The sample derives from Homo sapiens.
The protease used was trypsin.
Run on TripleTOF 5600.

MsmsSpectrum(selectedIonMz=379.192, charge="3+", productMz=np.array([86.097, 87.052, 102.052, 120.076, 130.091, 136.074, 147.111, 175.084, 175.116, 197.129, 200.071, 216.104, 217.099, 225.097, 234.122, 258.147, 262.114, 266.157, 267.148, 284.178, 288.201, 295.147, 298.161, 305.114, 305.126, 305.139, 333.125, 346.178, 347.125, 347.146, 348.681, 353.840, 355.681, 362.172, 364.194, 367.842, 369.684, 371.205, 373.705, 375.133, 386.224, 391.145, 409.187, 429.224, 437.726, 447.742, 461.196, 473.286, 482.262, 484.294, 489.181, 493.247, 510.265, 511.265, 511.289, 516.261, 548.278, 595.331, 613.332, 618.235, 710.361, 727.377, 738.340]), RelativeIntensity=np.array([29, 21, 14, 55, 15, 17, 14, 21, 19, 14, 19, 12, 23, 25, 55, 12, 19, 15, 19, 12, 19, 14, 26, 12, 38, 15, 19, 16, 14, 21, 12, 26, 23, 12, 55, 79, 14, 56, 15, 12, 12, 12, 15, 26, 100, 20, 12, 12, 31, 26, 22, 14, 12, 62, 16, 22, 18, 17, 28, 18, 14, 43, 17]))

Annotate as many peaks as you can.
147.111 -> y1, 371.205 -> y3, 484.294 -> y4, 613.332 -> y5, 727.377 -> y6, 364.194 -> y6^2, 437.726 -> y7^2, 511.265 -> y8^2, 262.114 -> b2, 409.187 -> b3, 267.148 -> y2-NH3, 595.331 -> y5-H2O, 298.161 -> y5-H2O^2, 355.681 -> y6-NH3^2, 234.122 -> a2, 86.097 -> immonium L/I

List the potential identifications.
NFFNELSHK [0.99]

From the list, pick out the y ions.
y1, y3, y4, y5, y6, y7 and y8.